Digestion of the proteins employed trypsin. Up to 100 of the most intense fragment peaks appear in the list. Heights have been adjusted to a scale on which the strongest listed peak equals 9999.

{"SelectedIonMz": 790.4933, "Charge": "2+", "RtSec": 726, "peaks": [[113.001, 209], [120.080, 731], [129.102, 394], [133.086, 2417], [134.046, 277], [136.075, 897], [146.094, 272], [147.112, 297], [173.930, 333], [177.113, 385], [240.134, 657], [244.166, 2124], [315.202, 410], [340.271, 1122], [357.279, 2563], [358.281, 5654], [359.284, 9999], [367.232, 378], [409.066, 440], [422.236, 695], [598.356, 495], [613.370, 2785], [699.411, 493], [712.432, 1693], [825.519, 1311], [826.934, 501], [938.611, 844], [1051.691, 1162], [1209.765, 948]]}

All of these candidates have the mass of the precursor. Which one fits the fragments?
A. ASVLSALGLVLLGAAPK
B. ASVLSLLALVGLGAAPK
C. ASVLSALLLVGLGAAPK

Option: C; peptide: ASVLSALLLVGLGAAPK. Matches (b and y ions) = 7 for A, 7 for B and 9 for C.

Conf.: high
Fragment annotation: y7 at 613.37 | y2 at 244.17 | y8 at 712.43 | y9 at 825.52 | y11 at 1051.69 | y13 at 1209.77 | y10 at 938.61 | b3-H2O at 240.13 | y3 at 315.20 | y1-H2O at 129.10 | y1 at 147.11